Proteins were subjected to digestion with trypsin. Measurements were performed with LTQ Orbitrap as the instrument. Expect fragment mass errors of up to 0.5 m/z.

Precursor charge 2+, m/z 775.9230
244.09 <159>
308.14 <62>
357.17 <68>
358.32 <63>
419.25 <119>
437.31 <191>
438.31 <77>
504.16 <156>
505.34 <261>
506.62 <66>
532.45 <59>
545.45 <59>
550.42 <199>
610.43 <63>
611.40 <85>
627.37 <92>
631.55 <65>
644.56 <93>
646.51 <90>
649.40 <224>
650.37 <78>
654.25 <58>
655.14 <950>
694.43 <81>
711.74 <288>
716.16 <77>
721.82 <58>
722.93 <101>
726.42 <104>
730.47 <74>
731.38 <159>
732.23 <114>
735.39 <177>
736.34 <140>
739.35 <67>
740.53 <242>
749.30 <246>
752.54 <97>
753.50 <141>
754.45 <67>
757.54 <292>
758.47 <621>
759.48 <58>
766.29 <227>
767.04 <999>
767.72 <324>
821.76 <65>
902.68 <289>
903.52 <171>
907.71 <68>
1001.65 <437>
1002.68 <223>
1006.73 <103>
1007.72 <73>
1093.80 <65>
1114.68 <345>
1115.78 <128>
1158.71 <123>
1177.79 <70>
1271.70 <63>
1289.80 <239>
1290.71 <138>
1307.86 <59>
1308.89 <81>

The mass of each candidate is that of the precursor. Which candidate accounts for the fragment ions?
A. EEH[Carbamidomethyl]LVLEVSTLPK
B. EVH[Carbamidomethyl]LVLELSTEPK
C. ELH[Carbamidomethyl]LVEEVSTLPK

Selected: C, ELH[Carbamidomethyl]LVEEVSTLPK.

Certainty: very likely, 90%
Fragment ions: 419.25 b(3)-18, 437.31 b(3), 438.31 b(3) M+1, 532.45 b(4)-18, 545.45 y(5), 550.42 b(4), 627.37 y(6)-17, 631.55 b(5)-18, 644.56 y(6), 649.40 b(5), 650.37 b(5) M+1, 655.14 y(11)^2+, 711.74 y(12)^2+, 767.04 precursor-18^2+, 902.68 y(8), 903.52 y(8) M+1, 907.71 b(7), 1001.65 y(9), 1002.68 y(9) M+1, 1006.73 b(8), 1007.72 b(8) M+1, 1093.80 b(9), 1114.68 y(10), 1115.78 y(10) M+1, 1289.80 b(11)-18, 1290.71 b(11)-18 M+1, 1307.86 b(11), 1308.89 y(11)